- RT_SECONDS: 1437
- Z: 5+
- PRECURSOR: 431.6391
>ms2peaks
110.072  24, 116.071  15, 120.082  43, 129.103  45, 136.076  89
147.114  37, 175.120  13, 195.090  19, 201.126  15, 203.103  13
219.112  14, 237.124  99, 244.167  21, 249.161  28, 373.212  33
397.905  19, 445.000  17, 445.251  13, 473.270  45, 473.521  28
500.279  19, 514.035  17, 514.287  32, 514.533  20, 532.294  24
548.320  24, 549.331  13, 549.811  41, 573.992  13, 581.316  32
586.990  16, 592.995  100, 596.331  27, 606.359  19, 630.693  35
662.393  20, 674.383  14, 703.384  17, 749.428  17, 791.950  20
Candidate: TYIGHGGKEIVERVLEPEK - 0.99
Mods: none; Chemical formula: C96H156N26O30; Monoisotopic mass: 2153.1481 Da; Error: +5.1 ppm; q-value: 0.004; Protein match: sulfate adenylyltransferase (SAMN02745219_03055, A0A1M6L4S9); Position in protein: 2-20; Measured neutral mass: 2153.159 Da; Order not shown by the fragments: T1-Y2, G6-E9, E12-E16, P17-E18
Identified fragments: y_1 (147.114) | y_3 (373.212) | y_8++ (500.279) | y_9++ (549.811) | y_10++ (606.359) | y_14++ (791.950) | y_15+++ (573.992) | y_16+++ (592.995) | y_17+++ (630.693) | y_1-H2O (129.103) | a_2 (237.124) | int(GH) (195.090) | Imm-H (110.072) | Imm-Y (136.076)

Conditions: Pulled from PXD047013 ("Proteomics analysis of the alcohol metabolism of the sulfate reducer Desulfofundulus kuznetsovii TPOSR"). This sample is of Desulfofundulus sp. TPOSR origin. Recorded for this sample: strain: TPOSR (DSM 110707); genome: GCF_011393055.1; material: cells; treatment: lactate (20 mM) as electron donor; time: mid-exponential phase. Proteolysis: trypsin. Recorded with HCD fragmentation (instrument: Orbitrap Exploris 480).